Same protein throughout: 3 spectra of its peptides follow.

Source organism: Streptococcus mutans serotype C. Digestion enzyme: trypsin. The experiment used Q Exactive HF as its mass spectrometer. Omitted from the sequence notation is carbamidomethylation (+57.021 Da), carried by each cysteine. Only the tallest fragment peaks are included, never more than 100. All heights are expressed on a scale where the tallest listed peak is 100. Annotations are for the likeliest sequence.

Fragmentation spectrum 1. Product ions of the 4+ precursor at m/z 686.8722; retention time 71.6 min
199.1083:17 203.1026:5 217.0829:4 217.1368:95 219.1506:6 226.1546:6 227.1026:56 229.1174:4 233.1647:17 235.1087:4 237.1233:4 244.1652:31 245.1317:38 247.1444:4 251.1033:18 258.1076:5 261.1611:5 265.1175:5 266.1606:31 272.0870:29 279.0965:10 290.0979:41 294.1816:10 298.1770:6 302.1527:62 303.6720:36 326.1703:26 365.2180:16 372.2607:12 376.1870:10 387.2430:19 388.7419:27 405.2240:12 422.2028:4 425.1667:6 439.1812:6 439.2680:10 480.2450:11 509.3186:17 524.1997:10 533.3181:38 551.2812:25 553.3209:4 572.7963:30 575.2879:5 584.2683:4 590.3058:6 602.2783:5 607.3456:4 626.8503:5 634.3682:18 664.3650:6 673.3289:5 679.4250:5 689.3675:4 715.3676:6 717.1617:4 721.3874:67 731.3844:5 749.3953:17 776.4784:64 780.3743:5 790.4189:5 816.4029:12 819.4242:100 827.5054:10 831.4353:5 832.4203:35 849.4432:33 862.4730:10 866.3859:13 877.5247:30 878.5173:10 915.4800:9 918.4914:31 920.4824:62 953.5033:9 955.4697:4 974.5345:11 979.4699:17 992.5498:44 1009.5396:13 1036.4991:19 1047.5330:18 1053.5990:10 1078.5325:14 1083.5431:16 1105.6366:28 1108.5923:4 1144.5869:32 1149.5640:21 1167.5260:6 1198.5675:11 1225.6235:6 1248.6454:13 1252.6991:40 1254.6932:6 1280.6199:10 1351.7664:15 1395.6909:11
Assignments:
244.1652,y2
372.2607,y3
509.3186,y4
679.4250,y6
776.4784,y7
388.7419,y7^2+
877.5247,y8
439.2680,y8^2+
992.5498,y9
1105.6366,y10
553.3209,y10^2+
1252.6991,y11
626.8503,y11^2+
1351.7664,y12
245.1317,b2
302.1527,b3
1280.6199,b11
226.1546,y2-H2O
974.5345,y9-H2O
217.1368,a2
376.1870,internal-FID
405.2240,internal-PGIH
533.3181,internal-PGIHK
Sequence: IMGIYTTDKEQIVFIDTPGIHKPK (firm)
Apparently also in the isolation window: SSDYAQGIADAFK (2+), giving b3 290.0979, y2 294.1816, y3 365.2180, y4 480.2450, b5 524.1997, y5 551.2812, y6 664.3650, y7 721.3874, y8 849.4432, y9 920.4824, y10 1083.5431, y11 1198.5675

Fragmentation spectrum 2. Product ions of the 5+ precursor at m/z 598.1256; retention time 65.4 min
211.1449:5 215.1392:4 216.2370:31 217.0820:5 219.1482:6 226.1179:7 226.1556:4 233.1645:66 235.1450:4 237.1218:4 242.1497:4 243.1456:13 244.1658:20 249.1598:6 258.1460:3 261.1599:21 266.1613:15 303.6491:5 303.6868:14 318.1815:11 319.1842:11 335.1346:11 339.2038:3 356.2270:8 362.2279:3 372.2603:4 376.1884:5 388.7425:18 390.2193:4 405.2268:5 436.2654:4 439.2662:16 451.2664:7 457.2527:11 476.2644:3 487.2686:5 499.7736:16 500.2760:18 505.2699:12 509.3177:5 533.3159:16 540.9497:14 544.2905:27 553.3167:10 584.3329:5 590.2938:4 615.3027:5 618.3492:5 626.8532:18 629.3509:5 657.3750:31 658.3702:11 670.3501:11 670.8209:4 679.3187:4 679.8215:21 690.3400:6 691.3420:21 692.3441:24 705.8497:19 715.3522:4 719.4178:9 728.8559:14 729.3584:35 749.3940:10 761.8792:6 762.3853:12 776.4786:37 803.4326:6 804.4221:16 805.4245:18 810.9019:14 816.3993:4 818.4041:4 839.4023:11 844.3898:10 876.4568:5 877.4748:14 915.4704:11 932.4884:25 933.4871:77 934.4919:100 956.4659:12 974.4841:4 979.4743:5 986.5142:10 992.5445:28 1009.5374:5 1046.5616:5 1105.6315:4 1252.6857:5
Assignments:
244.1658,y2
372.2603,y3
509.3177,y4
776.4786,y7
388.7425,y7^2+
439.2662,y8^2+
992.5445,y9
1105.6315,y10
553.3167,y10^2+
1252.6857,y11
626.8532,y11^2+
451.2664,y12^3+
243.1456,b2
356.2270,b3
487.2686,b4
544.2905,b5
657.3750,b6
761.8792,b13^2+
226.1556,y2-H2O
618.3492,y11-NH3^2+
226.1179,b2-NH3
339.2038,b3-NH3
932.4884,b16-H2O^2+
376.1884,internal-FID
405.2268,internal-PGIH
436.2654,internal-GIHK
533.3159,internal-PGIHK
Sequence: NKIMGIYTTDKEQIVFIDTPGIHKPK (firm)

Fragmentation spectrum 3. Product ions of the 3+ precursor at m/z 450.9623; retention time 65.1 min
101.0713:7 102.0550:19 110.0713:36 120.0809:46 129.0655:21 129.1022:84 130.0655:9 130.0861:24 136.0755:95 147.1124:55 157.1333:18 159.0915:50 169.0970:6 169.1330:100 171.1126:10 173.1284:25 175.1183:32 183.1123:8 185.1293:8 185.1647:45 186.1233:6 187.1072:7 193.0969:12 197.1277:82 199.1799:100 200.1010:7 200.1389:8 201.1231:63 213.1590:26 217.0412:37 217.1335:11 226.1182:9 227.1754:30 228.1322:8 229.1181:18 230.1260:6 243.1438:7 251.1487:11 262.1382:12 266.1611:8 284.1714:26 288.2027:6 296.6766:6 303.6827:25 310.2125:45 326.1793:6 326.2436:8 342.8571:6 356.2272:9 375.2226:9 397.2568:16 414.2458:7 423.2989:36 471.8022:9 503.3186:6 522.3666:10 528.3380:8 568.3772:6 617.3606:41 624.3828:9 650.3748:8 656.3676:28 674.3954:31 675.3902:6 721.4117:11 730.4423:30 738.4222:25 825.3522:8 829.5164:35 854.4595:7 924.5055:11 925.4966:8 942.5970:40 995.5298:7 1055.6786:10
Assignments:
147.1124,y1
262.1382,y2
375.2226,y3
503.3186,y4
617.3606,y5
730.4423,y6
829.5164,y7
942.5970,y8
471.8022,y8^2+
1055.6786,y9
528.3380,y9^2+
197.1277,b2
522.3666,b5
129.1022,y1-H2O
130.0861,y1-NH3
169.1330,a2
310.2125,internal-PVI
326.2436,internal-VIL
356.2272,internal-INK
Sequence: VPVILVINKIDK (firm)
Apparently also in the isolation window: IIGAAWNNLLHK (3+), giving b2 227.1754, y2 284.1714, y3 397.2568, y5 624.3828, y6 738.4222, y7 924.5055

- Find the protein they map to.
  GTPase Era (era, P37214).

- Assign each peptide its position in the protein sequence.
  NKIMGIYTTDKEQIVFIDTPGIHKPK (42-67), IMGIYTTDKEQIVFIDTPGIHKPK (44-67), VPVILVINKIDK (114-125).

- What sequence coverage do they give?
  Out of 299 residues, 38; that is 13%.